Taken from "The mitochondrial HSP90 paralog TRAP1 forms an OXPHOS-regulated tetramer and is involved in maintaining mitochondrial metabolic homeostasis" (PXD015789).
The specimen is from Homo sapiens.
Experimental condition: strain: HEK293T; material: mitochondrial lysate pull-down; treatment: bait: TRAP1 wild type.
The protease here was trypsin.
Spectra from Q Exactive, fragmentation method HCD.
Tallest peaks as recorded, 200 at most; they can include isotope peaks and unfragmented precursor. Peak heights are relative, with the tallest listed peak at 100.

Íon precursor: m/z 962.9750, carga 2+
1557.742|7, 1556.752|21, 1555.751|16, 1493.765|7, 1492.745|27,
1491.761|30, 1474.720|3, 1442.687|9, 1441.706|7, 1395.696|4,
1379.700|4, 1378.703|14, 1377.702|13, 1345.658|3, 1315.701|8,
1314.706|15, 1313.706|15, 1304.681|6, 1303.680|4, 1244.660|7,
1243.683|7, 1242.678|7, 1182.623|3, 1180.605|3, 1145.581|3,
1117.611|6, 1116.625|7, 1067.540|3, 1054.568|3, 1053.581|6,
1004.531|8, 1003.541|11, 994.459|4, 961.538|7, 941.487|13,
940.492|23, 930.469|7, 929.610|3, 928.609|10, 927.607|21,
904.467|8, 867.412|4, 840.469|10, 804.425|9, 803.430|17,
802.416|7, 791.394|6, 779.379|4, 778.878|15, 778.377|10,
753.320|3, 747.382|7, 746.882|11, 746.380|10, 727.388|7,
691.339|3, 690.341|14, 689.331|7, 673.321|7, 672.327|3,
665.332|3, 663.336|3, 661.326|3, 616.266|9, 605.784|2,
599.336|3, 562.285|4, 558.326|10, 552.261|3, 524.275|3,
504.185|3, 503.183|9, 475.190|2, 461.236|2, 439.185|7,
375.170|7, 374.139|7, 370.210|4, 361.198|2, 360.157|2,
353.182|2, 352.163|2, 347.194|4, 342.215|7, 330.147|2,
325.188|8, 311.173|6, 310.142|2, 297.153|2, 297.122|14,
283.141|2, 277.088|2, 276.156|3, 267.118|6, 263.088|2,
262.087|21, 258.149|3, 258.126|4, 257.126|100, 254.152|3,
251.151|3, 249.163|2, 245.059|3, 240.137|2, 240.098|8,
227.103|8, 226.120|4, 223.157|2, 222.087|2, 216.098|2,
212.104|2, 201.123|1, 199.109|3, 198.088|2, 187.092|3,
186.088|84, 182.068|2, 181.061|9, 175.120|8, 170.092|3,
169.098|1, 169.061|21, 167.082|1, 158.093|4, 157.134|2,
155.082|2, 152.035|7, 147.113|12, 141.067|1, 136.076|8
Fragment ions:
y1 147.113
a2 158.093
b2-NH3 169.061
b2 186.088
b2 13C 187.092
b3-NH3 240.098
b3 257.126
b3 13C 258.126
y2-H2O 258.149
y2 276.156
a4 342.215
y3 347.194
b4-NH3 353.182
b4 370.210
internal-PEM(ox) 374.139
y4 461.236
internal-PEM(ox)E 503.183
internal-PEM(ox)E 13C 504.185
y5 562.285
internal-PEM(ox)EI 616.266
y11^2 665.332
y6-NH3 673.321
y6 690.341
y6 13C 691.339
y13-CH4SO^2 746.380
y13-CH4SO^2 13C 746.882
y13-CH4SO^2 13C2 747.382
y13^2 778.377
y13^2 13C 778.878
y13^2 13C2 779.379
y7 803.430
y8 940.492
y8 13C 941.487
y9 1053.581
y10 1182.623
b12-H2O 1345.658
y13 1555.751
y13 13C 1556.752
Proposed sequence: GQALPEM(ox)EIHLQTNAEK
Conf.: high, 98%
Competing matches: none found
Modified residues: oxidation on M7 | Mass error: -0.3 ppm | Explained intensity: 46% | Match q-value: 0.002 | Taxon: Homo sapiens | Specificity: one end was not made by the enzyme | Order not shown by the fragments: G1-Q2, P5-E6